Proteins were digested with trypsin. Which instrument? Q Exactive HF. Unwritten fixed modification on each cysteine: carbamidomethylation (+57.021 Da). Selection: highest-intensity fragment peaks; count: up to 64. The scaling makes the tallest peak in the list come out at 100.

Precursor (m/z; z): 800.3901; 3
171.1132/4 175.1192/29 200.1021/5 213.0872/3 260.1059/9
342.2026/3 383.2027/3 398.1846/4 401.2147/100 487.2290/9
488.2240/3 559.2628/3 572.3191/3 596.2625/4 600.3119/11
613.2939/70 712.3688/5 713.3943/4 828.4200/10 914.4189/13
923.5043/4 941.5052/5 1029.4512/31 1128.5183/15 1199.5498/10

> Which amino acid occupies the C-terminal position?
Residue: arginine (R).

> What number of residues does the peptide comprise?
Peptide length = 21 residues.

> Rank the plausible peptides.
WTQAILDLMQAVDDSVPDPER
Posterior probability: 99%
Close rivals: none in contention

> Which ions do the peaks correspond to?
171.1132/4[int AV] 175.1192/29[y1+] 200.1021/5[int QA] 213.0872/3[int PD] 260.1059/9[int MQ]
342.2026/3[int ILD] 383.2027/3[y3-H2O+] 398.1846/4[b3-H2O+] 401.2147/100[y3+] 487.2290/9[b4+]
488.2240/3[none] 559.2628/3[none] 572.3191/3[a5+] 596.2625/4[y5-NH3+] 600.3119/11[b5+]
613.2939/70[y5+] 712.3688/5[y6+] 713.3943/4[b6+] 828.4200/10[b7+] 914.4189/13[y8+]
923.5043/4[b8-H2O+] 941.5052/5[b8+] 1029.4512/31[y9+] 1128.5183/15[y10+] 1199.5498/10[y11+]

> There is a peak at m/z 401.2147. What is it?
The annotation at m/z 401.2147 is y3+, which stands for the last 3 residues (PER), charge 1+.

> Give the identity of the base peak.
The ion y3+ accounts for m/z 401.2147: the last 3 residues (PER), charge 1+.

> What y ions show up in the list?
y1, y3, y5, y6, y8, y9, y10 and y11.